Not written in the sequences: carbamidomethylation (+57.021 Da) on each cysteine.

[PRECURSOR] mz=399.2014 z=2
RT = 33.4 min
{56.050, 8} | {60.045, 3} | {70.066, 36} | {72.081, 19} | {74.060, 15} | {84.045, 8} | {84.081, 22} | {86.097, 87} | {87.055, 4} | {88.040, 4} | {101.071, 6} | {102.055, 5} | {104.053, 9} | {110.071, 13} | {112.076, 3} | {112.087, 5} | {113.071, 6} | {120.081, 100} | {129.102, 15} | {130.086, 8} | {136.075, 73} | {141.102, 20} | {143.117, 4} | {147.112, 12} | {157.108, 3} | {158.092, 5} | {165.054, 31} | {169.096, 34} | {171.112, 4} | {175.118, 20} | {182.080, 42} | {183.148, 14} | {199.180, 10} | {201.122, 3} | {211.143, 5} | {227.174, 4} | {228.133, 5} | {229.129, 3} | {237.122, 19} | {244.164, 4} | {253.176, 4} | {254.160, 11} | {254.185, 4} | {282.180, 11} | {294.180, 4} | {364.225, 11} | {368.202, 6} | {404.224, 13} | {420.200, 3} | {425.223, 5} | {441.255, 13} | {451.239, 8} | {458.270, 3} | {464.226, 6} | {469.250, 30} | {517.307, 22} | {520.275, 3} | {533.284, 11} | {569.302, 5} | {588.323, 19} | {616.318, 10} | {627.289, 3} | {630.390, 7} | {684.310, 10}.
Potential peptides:
1. LGYSMAR, 98%
Chemical formula: C34H56N10O10S | Calculated monoisotopic mass: 796.3902 Da | Matched intensity: 26% | Bonds covered: 4 of 6 | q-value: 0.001 | From protein: LIM domain containing preferred translocation partner in lipoma (LPP, A0A671UR65) | Species: Sparus aurata | Observed mass: 796.388 Da
Peak assignments:
{56.050, 8} <?> | {60.045, 3} <imm S> | {70.066, 36} <?> | {72.081, 19} <?> | {74.060, 15} <?> | {84.045, 8} <?> | {84.081, 22} <?> | {86.097, 87} <imm L/I> | {87.055, 4} <?> | {88.040, 4} <?> | {101.071, 6} <?> | {102.055, 5} <?> | {104.053, 9} <imm M> | {110.071, 13} <?> | {112.076, 3} <?> | {112.087, 5} <imm R-NH3> | {113.071, 6} <?> | {120.081, 100} <?> | {129.102, 15} <?> | {130.086, 8} <?> | {136.075, 73} <imm Y> | {141.102, 20} <?> | {143.117, 4} <a2> | {147.112, 12} <?> | {157.108, 3} <y1-H2O> | {158.092, 5} <y1-NH3> | {165.054, 31} <?> | {169.096, 34} <?> | {171.112, 4} <b2> | {175.118, 20} <y1> | {182.080, 42} <?> | {183.148, 14} <?> | {199.180, 10} <?> | {201.122, 3} <?> | {211.143, 5} <?> | {227.174, 4} <?> | {228.133, 5} <?> | {229.129, 3} <y2-NH3> | {237.122, 19} <?> | {244.164, 4} <?> | {253.176, 4} <?> | {254.160, 11} <?> | {254.185, 4} <?> | {282.180, 11} <?> | {294.180, 4} <?> | {364.225, 11} <?> | {368.202, 6} <?> | {404.224, 13} <?> | {420.200, 3} <?> | {425.223, 5} <?> | {441.255, 13} <?> | {451.239, 8} <?> | {458.270, 3} <?> | {464.226, 6} <y4> | {469.250, 30} <?> | {517.307, 22} <?> | {520.275, 3} <?> | {533.284, 11} <?> | {569.302, 5} <?> | {588.323, 19} <?> | {616.318, 10} <?> | {627.289, 3} <y5> | {630.390, 7} <?> | {684.310, 10} <y6>.

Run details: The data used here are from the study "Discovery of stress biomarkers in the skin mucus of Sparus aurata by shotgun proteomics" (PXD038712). The origin of the sample is Sparus aurata. Sample details: material: skin mucus; treatment: hypoxia. The peptides result from digestion with trypsin. The spectra were recorded on Q Exactive.